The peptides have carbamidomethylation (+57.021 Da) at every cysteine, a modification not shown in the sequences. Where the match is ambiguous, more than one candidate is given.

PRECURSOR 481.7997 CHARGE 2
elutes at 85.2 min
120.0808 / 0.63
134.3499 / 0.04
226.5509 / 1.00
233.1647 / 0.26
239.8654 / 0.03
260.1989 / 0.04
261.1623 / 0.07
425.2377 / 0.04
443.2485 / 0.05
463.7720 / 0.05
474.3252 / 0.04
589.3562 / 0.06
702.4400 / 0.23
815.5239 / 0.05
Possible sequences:
1. FLLDLTLK (very strong)
PTMs: none
Chemical formula: C47H79N9O12
Monoisotopic mass: 961.5848 Da
Mass error: +0.0 ppm
Share of listed intensity explained: 55%
Bonds covered: 5 of 7
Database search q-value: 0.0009
Precursor neutral mass: 961.585 Da
Fragment assignments: y2+ (260.1989), y4+ (474.3252), y5+ (589.3562), y6+ (702.4400), y7+ (815.5239), b2+ (261.1623), a2+ (233.1647), int(LDLT) (443.2485), imm(F) (120.0808)

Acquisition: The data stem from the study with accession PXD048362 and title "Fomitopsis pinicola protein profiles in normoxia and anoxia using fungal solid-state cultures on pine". Origin (species): Fomitopsis pinicola. For digestion, trypsin was used. Spectra from Orbitrap Exploris 480.